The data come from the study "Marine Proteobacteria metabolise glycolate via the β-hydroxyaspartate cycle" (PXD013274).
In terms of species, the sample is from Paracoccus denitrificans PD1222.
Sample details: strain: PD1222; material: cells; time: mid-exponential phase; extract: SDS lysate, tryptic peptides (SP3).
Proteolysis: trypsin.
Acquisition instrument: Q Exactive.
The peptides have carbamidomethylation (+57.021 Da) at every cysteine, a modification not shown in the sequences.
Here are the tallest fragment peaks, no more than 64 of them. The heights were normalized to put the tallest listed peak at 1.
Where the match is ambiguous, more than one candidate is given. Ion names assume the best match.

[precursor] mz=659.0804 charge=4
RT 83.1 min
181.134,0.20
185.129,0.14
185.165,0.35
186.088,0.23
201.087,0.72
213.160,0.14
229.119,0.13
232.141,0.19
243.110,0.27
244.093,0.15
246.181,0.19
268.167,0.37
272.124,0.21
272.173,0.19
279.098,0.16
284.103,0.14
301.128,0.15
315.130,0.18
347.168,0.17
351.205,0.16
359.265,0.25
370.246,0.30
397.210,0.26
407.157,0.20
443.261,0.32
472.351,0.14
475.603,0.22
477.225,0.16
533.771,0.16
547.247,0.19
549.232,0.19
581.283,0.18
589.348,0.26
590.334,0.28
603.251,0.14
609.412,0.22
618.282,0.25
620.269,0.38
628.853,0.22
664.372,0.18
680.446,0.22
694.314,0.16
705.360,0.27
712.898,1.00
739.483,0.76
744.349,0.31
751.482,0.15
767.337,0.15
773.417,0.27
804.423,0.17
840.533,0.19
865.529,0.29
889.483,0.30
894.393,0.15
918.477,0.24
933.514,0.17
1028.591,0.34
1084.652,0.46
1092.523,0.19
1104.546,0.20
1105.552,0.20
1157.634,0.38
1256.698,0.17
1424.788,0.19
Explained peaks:
ion	m/z
y2+ +VK	246.181
y3+ +L	359.265
y4+ +I	472.351
y5+ +H	609.412
y6+ +A	680.446
y7+ +A	751.482
y8+ +N	865.529
y9+ +Y	1028.591
y10+ +E	1157.634
y11+ +V	1256.698
y11++	628.853
y12++ +A	664.372
y13+ +P	1424.788
y13++	712.898
y13+++	475.603
b5+	549.232
b6+ +A	620.269
b7+ +F	767.337
y15-NH3++	804.423
internal-GGQ	243.110
internal-PAV	268.167
internal-DQA	315.130
internal-EPAV	397.210
internal-YDQ	407.157
Potential peptides:
#1 AAYDQAFGGQAEPAVEYNAAHILVK: 99%
Modified residues: none
Formula: C119H177N31O37
Explained intensity: 40%
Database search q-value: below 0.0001
Taxon: Paracoccus denitrificans
Order taken from the database: A1-Q5, G8-E12, V24-K25
Likely interfering peptide: AEALEDHQPFTPQLLIR (3+), giving b2+ 201.087, b3+ 272.124, y6+ 739.483, y7+ 840.533, b8+ 894.393, y9+ 1084.652